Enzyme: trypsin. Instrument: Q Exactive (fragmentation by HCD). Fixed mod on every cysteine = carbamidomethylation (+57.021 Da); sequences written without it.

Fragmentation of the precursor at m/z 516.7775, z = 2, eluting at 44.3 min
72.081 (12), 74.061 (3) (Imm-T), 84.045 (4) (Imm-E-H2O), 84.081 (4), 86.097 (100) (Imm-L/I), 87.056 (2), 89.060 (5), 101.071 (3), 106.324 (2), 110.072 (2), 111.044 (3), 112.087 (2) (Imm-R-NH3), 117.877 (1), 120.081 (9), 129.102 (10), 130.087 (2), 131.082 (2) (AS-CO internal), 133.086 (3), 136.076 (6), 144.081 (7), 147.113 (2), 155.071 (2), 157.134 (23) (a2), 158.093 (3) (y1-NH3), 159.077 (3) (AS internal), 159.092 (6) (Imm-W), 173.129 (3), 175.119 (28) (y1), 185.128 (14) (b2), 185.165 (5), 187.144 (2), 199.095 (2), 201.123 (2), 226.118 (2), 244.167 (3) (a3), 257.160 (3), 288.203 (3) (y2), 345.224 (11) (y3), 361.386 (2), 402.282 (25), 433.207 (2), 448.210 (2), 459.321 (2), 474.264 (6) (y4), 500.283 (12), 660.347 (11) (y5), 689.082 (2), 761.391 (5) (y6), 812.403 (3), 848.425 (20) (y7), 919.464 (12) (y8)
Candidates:
- IASTWEGIR | good, 85%
- LASTWEGIR | speculative, 15%
The sequence fits with Ile and with Leu.
Mods: none
Intensity explained: 65%
Cleavages seen: 8 of 8
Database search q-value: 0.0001
Residues the ladder does not order: none